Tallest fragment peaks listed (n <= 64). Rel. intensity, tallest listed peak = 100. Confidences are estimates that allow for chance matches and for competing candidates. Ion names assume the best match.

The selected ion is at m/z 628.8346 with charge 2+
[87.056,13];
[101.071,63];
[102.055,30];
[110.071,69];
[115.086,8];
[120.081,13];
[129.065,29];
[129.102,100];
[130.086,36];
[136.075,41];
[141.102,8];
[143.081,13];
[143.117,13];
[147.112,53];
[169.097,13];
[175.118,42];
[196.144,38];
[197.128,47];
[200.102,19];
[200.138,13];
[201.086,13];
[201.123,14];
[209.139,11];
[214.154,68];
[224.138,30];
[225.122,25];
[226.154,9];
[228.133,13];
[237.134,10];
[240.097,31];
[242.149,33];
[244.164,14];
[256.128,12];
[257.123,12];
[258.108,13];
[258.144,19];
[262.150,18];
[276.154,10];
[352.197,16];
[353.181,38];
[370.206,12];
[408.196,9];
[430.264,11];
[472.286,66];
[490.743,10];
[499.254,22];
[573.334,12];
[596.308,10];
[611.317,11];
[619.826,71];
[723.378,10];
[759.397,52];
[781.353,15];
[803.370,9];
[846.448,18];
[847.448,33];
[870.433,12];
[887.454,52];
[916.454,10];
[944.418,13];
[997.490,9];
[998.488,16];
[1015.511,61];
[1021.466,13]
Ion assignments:
y1	175.118
y2	262.150
y4	472.286
y5	573.334
y7	759.397
y8	887.454
y9	1015.511
b2	242.149
b3	370.206
y8-NH3	870.433
y9-NH3	998.488
y9-H2O^2+	499.254
b2-H2O	224.138
b2-NH3	225.122
b3-H2O	352.197
b3-NH3	353.181
a1	101.071
a2	214.154
precursor-H2O^2+	619.826
int. LS	201.123
int. QE-H2O	240.097
int. GTP	256.128
int. QQ	257.123
int. QE	258.108
immonium E	102.055
Match: QIQQEGTPLSR
Match confidence: 99%
Other candidates: none
Elemental formula: C52H89N17O19; Matched intensity: 50%; Backbone bonds with an ion: 7 of 10; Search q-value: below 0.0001; Source protein: NOC2-like nucleolar associated transcriptional repressor (NOC2L, A0A671TZ81); Protein positions: 603-613; Observed mass: 1255.655 Da

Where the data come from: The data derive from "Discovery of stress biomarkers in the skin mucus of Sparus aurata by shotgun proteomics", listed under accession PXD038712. Material from Sparus aurata was analysed. Recorded for this sample: material: skin mucus; treatment: hypoxia. Digest: trypsin. Mass spectrometer used: Q Exactive.